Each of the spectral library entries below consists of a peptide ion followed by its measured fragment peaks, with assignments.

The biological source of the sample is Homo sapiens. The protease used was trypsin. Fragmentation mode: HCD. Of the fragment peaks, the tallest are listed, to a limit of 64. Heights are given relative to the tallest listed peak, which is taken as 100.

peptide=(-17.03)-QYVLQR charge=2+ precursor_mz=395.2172
(116.072 2%)
(129.104 2%)
(131.119 1%)
(136.076 10%) [Y immonium]
(157.109 1%) [y1-H2O]
(158.093 2%) [y1-NH3]
(159.066 2%)
(175.120 27%) [y1]
(185.166 4%) [int(VL-CO)]
(202.088 2%)
(208.635 2%)
(213.160 2%) [int(VL)]
(242.151 3%) [int(LQ)]
(247.109 27%) [a2]
(258.170 2%) [y4++]
(268.141 3%)
(269.124 3%)
(275.103 5%) [b2]
(285.168 3%) [y2-H2O]
(286.152 12%) [y2-NH3]
(288.205 1%)
(303.179 57%) [y2]
(346.178 6%) [a3]
(374.172 8%) [b3]
(381.225 4%)
(399.237 8%) [y3-NH3]
(416.263 100%) [y3]
(460.253 1%)
(515.332 27%) [y4]
Match confidence: 95%